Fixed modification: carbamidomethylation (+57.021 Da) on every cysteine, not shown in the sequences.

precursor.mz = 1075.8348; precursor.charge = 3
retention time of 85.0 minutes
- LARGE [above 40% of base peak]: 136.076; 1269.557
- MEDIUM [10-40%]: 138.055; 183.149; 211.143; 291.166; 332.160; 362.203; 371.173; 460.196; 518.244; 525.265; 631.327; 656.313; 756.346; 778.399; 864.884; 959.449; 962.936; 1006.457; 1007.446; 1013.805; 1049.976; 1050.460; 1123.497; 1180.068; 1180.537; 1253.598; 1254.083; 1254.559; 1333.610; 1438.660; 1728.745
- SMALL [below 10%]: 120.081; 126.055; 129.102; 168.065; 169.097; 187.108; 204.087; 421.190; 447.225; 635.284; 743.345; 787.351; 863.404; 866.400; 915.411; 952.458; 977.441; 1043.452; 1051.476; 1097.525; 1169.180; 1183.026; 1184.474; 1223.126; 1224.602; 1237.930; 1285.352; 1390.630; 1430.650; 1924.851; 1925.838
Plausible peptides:
#1 VSYPLCFIFSSPVGCKPEQQMMYAGSKN [0.90]
Bond coverage: 12 of 27 | Neutral mass: 3224.483 Da | Order not shown by the fragments: V1-S2, P12-V13, G14-C15, K16-N28
Annotated peaks: 120.081 -> Imm-F; 136.076 -> Imm-Y; 169.097 -> b2-H2O; 187.108 -> b2; 332.160 -> b3-H2O; 371.173 -> PLC internal; 421.190 -> LCF internal; 447.225 -> b4; 518.244 -> PLCF internal; 631.327 -> PLCFI internal; 756.346 -> y13++; 778.399 -> PLCFIF internal; 864.884 -> y15++; 959.449 -> y25+++; 962.936 -> y17++; 1006.457 -> y18++; 1013.805 -> y26+++; 1049.976 -> y19++; 1123.497 -> y20++; 1180.068 -> y21++; 1253.598 -> y22++; 1333.610 -> y23++; 1430.650 -> b25-H2O++; 1438.660 -> y25++; 1728.745 -> y15; 1924.851 -> y17

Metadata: Biological source: Homo sapiens. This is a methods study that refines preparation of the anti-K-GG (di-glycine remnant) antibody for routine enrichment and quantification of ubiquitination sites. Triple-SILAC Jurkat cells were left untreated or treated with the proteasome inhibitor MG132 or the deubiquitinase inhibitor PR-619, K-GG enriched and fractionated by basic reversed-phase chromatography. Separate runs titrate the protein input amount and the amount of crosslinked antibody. Conditions of this sample: extract: K-GG peptide immunoprecipitation; dose: 5 mg protein input. The method of fragmentation was HCD.